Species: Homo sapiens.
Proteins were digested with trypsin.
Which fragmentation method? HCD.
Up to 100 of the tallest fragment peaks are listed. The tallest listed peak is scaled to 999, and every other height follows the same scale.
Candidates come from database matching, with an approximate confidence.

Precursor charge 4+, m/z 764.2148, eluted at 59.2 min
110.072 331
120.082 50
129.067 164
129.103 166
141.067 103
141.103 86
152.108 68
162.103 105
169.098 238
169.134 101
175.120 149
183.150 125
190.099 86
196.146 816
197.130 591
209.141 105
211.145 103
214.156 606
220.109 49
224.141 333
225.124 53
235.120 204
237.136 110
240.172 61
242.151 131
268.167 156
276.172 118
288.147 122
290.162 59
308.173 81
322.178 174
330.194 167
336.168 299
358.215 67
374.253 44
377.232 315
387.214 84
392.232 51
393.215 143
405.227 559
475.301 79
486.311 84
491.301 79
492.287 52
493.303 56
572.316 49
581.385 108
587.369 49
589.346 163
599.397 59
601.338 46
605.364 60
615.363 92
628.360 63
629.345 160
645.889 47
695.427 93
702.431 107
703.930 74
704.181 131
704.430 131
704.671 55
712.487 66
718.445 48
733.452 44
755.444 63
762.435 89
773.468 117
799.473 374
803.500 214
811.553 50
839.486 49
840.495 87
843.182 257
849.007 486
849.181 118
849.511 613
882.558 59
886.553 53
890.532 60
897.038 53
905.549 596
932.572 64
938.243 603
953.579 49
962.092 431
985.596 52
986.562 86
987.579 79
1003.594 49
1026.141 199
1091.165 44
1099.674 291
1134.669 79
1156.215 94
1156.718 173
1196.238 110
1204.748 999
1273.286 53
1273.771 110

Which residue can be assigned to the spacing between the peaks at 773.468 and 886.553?
The spacing of 113.085 matches leucine or isoleucine (L/I), whose residue mass is 113.084.

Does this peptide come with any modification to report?
No, none.

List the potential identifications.
QLPAVHPIFKLLVAHVRFTIAINTKAR [0.99]

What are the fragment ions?
* 175.12 = y1 +R
* 374.25 = y3 +KA
* 475.30 = y4 +T
* 589.35 = y5 +N
* 702.43 = y6 +I
* 773.47 = y7 +A
* 886.55 = y8 +I
* 1134.67 = y10 +FT
* 645.89 = y11(2+) +R
* 695.43 = y12(2+) +V
* 799.47 = y14(2+) +AH
* 849.01 = y15(2+) +V
* 905.55 = y16(2+) +L
* 962.09 = y17(2+) +L
* 1026.14 = y18(2+) +K
* 1099.67 = y19(2+) +F
* 733.45 = y19(3+)
* 1156.22 = y20(2+) +I
* 1204.75 = y21(2+) +P
* 803.50 = y21(3+)
* 849.18 = y22(3+) +H
* 938.24 = y25(3+) +PAV
* 703.93 = y25(4+)
* 242.15 = b2 +QL
* 486.31 = b13(3+)
* 572.32 = y5-NH3
* 840.50 = y15-NH3(2+)
* 897.04 = y16-NH3(2+)
* 953.58 = y17-NH3(2+)
* 1091.17 = y19-NH3(2+)
* 1196.24 = y21-NH3(2+)
* 224.14 = b2-H2O
* 225.12 = b2-NH3
* 322.18 = b3-NH3
* 392.23 = b4-H2O
* 393.22 = b4-NH3
* 491.30 = b5-H2O
* 492.29 = b5-NH3
* 628.36 = b6-H2O
* 629.35 = b6-NH3
* 839.49 = b8-NH3
* 214.16 = a2
* 141.10 = internal PA-CO
* 169.10 = internal PA
* 183.15 = internal LP-CO
* 209.14 = internal VH-CO
* 211.15 = internal LP
* 235.12 = internal HP
* 237.14 = internal VH
* 268.17 = internal PAV
* 276.17 = internal FK
* 308.17 = internal AVH
* 358.22 = internal PIF
* 387.21 = internal RFT-H2O
* 405.23 = internal RFT
* 599.40 = internal PIFKL
* 615.36 = internal PAVHPI
* 110.07 = Imm-H
* 120.08 = Imm-F
* 704.18 = y25(4+) isotope
* 704.43 = y25(4+) 2nd isotope
* 849.51 = y15(2+) isotope
* 1156.72 = y20(2+) isotope